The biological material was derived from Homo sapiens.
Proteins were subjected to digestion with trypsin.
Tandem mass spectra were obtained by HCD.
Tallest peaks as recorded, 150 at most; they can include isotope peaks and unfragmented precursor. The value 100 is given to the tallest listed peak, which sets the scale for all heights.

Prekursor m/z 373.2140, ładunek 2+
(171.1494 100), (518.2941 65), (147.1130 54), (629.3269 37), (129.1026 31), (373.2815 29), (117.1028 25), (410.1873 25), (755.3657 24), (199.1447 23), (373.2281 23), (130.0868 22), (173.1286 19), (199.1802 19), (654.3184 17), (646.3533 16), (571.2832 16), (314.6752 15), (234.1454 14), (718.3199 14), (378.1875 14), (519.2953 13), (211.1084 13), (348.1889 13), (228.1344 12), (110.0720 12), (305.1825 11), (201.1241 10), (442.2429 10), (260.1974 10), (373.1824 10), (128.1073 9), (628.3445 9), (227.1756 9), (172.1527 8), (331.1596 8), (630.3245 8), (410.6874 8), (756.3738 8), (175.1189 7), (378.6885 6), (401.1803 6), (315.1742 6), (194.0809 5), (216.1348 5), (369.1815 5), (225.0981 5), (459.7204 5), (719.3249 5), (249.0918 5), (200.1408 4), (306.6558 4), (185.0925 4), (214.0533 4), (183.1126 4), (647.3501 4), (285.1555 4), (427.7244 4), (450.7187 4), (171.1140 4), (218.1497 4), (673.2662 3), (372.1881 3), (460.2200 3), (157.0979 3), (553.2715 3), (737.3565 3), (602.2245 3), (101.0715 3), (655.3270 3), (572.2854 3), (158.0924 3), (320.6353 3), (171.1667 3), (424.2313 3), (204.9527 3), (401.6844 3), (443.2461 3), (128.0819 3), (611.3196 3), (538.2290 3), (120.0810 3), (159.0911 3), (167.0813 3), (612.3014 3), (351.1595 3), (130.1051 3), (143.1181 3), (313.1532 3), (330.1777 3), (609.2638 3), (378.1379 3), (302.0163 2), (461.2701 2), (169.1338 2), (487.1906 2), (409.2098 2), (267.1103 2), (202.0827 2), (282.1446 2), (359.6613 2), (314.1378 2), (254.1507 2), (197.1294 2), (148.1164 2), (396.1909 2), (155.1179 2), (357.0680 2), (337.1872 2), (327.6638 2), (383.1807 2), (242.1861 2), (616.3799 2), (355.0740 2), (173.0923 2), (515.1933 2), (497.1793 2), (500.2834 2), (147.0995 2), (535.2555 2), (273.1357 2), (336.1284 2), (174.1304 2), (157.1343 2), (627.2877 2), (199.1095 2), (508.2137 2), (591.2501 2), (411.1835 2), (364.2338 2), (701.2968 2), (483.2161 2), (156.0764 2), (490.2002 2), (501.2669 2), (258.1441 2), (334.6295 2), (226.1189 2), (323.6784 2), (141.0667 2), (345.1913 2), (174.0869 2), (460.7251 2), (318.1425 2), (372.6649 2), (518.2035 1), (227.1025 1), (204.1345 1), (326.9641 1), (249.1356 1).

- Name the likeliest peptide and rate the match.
  VQGLNSK
Certainty: confident, 99%

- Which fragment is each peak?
  101.0715 (imm Q), 129.1026 (y1-H2O), 130.0868 (y1-NH3), 130.1051 (y1-H2O iso1), 147.1130 (y1), 148.1164 (y1 iso1), 200.1408 (a2), 211.1084 (b2-NH3), 216.1348 (y2-H2O), 228.1344 (b2), 234.1454 (y2), 285.1555 (b3), 314.6752 (y6-H2O++), 315.1742 (y6-H2O++ iso1), 323.6784 (y6++), 330.1777 (y3-H2O), 331.1596 (y3-NH3), 348.1889 (y3), 372.1881 (internal GLNS), 461.2701 (y4), 500.2834 (y5-H2O), 501.2669 (y5-NH3), 518.2941 (y5), 519.2953 (y5 iso1), 628.3445 (y6-H2O), 629.3269 (y6-NH3), 630.3245 (y6-NH3 iso1), 646.3533 (y6)
Another precursor seems to contribute: VVVTM(+15.99)EHSAK, charge 3, m/z 372.86; its peaks: 199.1447 (b2), 218.1497 (y2), 305.1825 (y3), 442.2429 (y4), 571.2832 (y5), 718.3199 (y6)